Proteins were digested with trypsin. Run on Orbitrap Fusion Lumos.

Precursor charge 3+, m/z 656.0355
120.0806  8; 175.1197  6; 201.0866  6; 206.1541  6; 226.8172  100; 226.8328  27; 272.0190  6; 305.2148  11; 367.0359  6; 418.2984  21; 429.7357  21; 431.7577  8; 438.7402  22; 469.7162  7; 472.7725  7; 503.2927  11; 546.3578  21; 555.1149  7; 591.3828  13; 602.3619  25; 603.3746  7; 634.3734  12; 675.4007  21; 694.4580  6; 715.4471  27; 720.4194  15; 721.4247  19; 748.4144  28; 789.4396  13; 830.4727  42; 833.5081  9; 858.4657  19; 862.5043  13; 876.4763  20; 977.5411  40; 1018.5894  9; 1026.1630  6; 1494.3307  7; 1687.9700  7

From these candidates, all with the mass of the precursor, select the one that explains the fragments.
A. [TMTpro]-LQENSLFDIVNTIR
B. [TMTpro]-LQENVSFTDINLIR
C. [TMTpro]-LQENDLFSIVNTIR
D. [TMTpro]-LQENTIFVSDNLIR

Answer A: [TMTpro]-LQENSLFDIVNTIR. Matching the b and y ions to the spectrum gives 11 for A, 5 for B, 8 for C and 5 for D.

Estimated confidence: very strong, 99%
Peak labels:
m/z 120.0806: imm. F
m/z 175.1197: y1
m/z 305.2148: tag ion
m/z 418.2984: b1
m/z 503.2927: y4
m/z 546.3578: b2
m/z 602.3619: y5
m/z 675.4007: b3
m/z 715.4471: y6
m/z 789.4396: b4
m/z 830.4727: y7
m/z 858.4657: b5-H2O
m/z 876.4763: b5
m/z 977.5411: y8